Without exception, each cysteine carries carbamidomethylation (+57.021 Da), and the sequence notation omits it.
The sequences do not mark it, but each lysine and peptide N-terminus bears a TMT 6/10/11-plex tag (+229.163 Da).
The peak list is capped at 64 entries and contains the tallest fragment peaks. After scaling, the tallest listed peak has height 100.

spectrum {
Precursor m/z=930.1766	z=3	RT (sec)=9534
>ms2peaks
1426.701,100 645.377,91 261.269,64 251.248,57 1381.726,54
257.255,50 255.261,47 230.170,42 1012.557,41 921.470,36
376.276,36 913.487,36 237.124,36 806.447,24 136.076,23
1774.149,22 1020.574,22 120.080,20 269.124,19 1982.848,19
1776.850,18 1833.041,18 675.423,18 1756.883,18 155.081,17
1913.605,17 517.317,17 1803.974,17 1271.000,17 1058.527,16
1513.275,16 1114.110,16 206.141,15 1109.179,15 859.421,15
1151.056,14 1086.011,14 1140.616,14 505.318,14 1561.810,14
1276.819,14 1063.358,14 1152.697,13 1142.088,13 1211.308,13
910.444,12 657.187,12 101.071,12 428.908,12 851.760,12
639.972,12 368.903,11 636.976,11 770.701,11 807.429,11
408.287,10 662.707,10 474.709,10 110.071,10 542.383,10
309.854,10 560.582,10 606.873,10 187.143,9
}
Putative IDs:
#1 SSLQPGGGVQPGLPTYTLSDVEK (fairly high, 90%)
Chemical formula: C118[13C]8H204N28[15N]2O40; Calculated mass: 2787.5060 Da; Bond coverage: 10 of 22; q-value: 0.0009; From protein: Sulfite oxidase (MGAL_10B073929, A0A8B6CNQ4); Location: 109-131; Protein's organism: Mytilus galloprovincialis; Precursor neutral mass: 2787.508 Da; Order not shown by the fragments: S1-L3, P5-G8, P11-L13, P14-Y16, T17-L18, S19-V21
Fragment assignments:
  376.276 y1
  505.318 y2
  806.447 y5
  1020.574 y7
  1381.726 y10
  517.317 b3
  645.377 b4
  913.487 b8
  1012.557 b9
  1140.616 b10
  269.124 internal-PGGG
  101.071 immonium Q
  136.076 immonium Y
  230.170 cleaved tag

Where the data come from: Derived from Mytilus galloprovincialis. Experimental condition: run type: fraction series; material: gills; mixed conditions: control, solvent control (acetone) and TDCPP 10 µg/L at 7 and 28 days; extract: high pH reversed-phase peptide fraction; fraction: fraction 5. Proteins were subjected to digestion with trypsin. Analysis was carried out on LTQ Orbitrap Elite.